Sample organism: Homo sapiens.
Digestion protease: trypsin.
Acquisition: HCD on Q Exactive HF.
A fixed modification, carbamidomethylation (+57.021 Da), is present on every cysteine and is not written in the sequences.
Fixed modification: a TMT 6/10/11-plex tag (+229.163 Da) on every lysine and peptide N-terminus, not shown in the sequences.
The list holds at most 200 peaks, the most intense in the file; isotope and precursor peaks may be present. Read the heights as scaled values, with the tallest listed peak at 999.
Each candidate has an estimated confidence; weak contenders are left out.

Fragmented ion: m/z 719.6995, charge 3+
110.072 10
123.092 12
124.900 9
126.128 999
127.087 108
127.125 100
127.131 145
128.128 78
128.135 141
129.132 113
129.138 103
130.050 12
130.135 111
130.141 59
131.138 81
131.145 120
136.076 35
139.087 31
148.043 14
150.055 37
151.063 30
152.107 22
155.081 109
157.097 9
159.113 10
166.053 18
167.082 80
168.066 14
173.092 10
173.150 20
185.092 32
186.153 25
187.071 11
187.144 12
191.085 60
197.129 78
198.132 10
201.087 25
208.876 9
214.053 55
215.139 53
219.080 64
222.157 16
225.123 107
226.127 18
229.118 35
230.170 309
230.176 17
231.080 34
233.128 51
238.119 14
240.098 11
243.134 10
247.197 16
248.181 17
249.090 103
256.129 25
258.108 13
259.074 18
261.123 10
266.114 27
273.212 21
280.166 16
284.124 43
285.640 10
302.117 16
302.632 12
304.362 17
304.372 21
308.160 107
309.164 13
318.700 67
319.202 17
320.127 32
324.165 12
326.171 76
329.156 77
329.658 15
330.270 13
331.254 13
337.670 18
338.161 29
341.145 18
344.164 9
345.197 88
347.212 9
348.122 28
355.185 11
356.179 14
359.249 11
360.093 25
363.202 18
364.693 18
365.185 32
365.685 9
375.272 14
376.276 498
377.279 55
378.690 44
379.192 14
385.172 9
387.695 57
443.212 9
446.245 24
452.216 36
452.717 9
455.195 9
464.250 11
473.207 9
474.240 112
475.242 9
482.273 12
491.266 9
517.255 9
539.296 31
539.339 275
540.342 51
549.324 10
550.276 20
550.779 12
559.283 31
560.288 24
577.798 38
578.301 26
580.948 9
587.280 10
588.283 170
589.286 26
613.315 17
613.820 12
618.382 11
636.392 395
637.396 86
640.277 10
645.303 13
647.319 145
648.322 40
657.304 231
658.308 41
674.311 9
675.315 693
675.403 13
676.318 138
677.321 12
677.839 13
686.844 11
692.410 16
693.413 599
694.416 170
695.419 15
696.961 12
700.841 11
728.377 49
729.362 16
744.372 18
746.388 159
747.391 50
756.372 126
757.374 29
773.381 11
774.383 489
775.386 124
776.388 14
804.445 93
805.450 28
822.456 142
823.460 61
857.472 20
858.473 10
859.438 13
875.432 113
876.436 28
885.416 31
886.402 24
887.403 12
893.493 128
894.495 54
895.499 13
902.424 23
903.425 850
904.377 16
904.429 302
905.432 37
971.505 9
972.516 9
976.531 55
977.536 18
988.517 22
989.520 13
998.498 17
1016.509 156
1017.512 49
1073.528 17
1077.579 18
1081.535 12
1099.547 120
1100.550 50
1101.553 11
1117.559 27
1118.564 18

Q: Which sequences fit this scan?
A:
1. DENSVELTM[Oxidation]AEGPYK	secure, 99%

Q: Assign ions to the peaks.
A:
tag reporter 126.128
int(GP-CO) 127.087
tag reporter 127.125
tag reporter 127.131
tag reporter 128.128
tag reporter 128.135
tag reporter 129.132
tag reporter 129.138
tag reporter 130.135
tag reporter 130.141
tag reporter 131.138
tag reporter 131.145
Y immonium 136.076
int(GP) 155.081
int(AE-CO) 173.092
int(EG) 187.071
int(LT-CO) 187.144
int(M[Oxidation]A-CO) 191.085
int(LT-H2O) 197.129
int(LT-H2O) isotope 198.132
int(AE) 201.087
int(LT) 215.139
int(M[Oxidation]A) 219.080
int(EL-H2O) 225.123
int(EL-H2O) isotope 226.127
int(VE) 229.118
whole tag 230.170
int(TM[Oxidation]-H2O) 231.080
int(PY-CO) 233.128
int(AEG-H2O) 240.098
int(EL) 243.134
int(TM[Oxidation]) 249.090
int(AEG) 258.108
int(PY) 261.123
int(EGP-H2O) 266.114
int(EGP) 284.124
int(TM[Oxidation]A-H2O) 302.117
y_3(2+) 318.700
y_3(2+) isotope 319.202
int(TM[Oxidation]A) 320.127
b_1 345.197
y_4(2+) 347.212
int(M[Oxidation]AE) 348.122
y_1-NH3 359.249
y_1 376.276
y_1 isotope 377.279
a_2 446.245
b_2 474.240
b_2 isotope 475.242
y_2 539.339
y_2 isotope 540.342
b_3 588.283
b_3 isotope 589.286
y_3-H2O 618.382
y_3 636.392
y_3 isotope 637.396
a_4 647.319
a_4 isotope 648.322
b_4-H2O 657.304
b_4-H2O isotope 658.308
b_4 675.315
y_4-H2O 675.403
b_4 isotope 676.318
b_4 2nd isotope 677.321
y_4 693.413
y_4 isotope 694.416
y_4 2nd isotope 695.419
a_5 746.388
a_5 isotope 747.391
b_5-H2O 756.372
b_5-H2O isotope 757.374
b_5 774.383
b_5 isotope 775.386
b_5 2nd isotope 776.388
y_5-H2O 804.445
y_5-H2O isotope 805.450
y_5 822.456
y_5 isotope 823.460
a_6 875.432
a_6 isotope 876.436
b_6-H2O 885.416
b_6-NH3 886.402
b_6-NH3 isotope 887.403
y_6 893.493
y_6 isotope 894.495
y_6 2nd isotope 895.499
b_6 903.425
b_6 isotope 904.429
b_6 2nd isotope 905.432
y_7-CH4SO 976.531
y_7-CH4SO isotope 977.536
a_7 988.517
a_7 isotope 989.520
b_7-H2O 998.498
b_7 1016.509
b_7 isotope 1017.512
y_8-CH4SO 1077.579
b_8-H2O 1099.547
b_8-H2O isotope 1100.550
b_8-H2O 2nd isotope 1101.553
b_8 1117.559
b_8 isotope 1118.564

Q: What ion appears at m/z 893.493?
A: Peak m/z 893.493 -> y_6: the last 6 residues (AEGPYK), charge 1+.

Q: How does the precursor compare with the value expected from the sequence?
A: The theoretical value, m/z 719.6977, yields a relative error of +2.5 ppm.